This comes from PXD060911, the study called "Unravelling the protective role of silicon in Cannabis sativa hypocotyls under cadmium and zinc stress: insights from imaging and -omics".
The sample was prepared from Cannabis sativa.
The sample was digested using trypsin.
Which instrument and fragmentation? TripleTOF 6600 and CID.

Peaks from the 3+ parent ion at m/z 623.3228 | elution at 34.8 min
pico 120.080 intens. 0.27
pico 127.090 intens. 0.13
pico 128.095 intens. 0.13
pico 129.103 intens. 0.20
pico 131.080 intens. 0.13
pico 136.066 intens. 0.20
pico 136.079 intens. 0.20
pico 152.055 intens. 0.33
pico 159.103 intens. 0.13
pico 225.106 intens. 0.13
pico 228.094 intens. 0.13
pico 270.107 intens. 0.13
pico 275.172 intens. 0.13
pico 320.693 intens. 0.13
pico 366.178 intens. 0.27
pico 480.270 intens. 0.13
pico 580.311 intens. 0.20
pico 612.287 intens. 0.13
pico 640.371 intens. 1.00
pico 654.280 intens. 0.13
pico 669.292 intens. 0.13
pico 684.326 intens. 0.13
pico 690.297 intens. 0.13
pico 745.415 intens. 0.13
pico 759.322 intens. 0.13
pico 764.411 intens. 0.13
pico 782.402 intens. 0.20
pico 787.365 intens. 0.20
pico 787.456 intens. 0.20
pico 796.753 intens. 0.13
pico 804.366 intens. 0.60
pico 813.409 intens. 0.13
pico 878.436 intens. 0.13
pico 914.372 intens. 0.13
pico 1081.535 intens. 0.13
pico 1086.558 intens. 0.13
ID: EHVVM[Oxidation]GINGQFPGPTIR
How sure: 90%
Other possibilities: -
Precursor mass error: +3.0 ppm
Share of listed intensity explained: 42%
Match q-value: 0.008
Measured neutral mass: 1866.947 Da
Matched peaks:
120.080  F immonium
320.693  y6(2+)
366.178  b3
580.311  y16(3+)
612.287  b5
640.371  y6
669.292  b6
782.402  b7
787.456  y7
878.436  b8-18
1081.535  b10
1086.558  y10